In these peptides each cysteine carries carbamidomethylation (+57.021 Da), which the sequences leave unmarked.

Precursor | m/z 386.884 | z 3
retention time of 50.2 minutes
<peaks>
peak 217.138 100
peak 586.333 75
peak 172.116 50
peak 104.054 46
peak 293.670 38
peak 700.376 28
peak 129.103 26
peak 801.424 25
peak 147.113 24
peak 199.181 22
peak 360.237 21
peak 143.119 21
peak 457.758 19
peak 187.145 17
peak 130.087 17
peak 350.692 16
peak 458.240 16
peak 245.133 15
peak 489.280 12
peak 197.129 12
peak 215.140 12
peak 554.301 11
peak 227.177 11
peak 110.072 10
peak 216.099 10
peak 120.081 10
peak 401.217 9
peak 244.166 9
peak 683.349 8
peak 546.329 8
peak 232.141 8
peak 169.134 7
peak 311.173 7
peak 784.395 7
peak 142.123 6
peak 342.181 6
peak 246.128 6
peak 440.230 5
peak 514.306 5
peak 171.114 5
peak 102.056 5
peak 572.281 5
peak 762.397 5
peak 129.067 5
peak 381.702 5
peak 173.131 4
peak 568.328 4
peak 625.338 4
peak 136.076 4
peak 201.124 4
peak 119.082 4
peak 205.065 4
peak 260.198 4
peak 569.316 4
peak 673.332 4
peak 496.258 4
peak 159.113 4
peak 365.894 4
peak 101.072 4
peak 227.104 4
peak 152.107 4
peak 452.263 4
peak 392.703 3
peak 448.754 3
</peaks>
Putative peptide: MILTNPEGRK
Confidence in the match: 99%
Modifications: none
Molecular formula: C49H87N15O15S
Theoretical neutral mass: 1157.6227 Da
Matched intensity: 70%
Bonds covered: 7 of 9
Protein: Receptor-type tyrosine-protein phosphatase kappa (PTPRK, Q15262)
Location: 467-476
Organism: Homo sapiens
Residues the ladder does not order: M1-I2, G8-R9
Peak identities: 102.056: E immonium | 104.054: M immonium | 129.103: y1-H2O | 130.087: y1-NH3 | 147.113: y1 | 187.145: internal-LT-CO | 197.129: internal-LT-H2O | 199.181: internal-IL-CO | 215.140: internal-LT | 216.099: internal-TN | 217.138: a2 | 227.104: internal-PE | 227.177: internal-IL | 245.133: b2 | 293.670: y5++ | 342.181: y6-NH3++ | 350.692: y6++ | 360.237: y3 | 392.703: y7-NH3++ | 401.217: y7++ | 440.230: internal-PEGR | 448.754: y8-H2O++ | 457.758: y8++ | 489.280: y4 | 568.328: y5-H2O | 586.333: y5 | 683.349: y6-NH3 | 700.376: y6 | 784.395: y7-NH3 | 801.424: y7

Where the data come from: The sample was taken from Homo sapiens. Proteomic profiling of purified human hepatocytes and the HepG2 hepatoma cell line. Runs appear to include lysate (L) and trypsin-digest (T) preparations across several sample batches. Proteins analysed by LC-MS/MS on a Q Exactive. Sample conditions: method: Q Exactive, LC-MS/MS. Protein digestion was performed with trypsin. MS/MS fragmentation: HCD.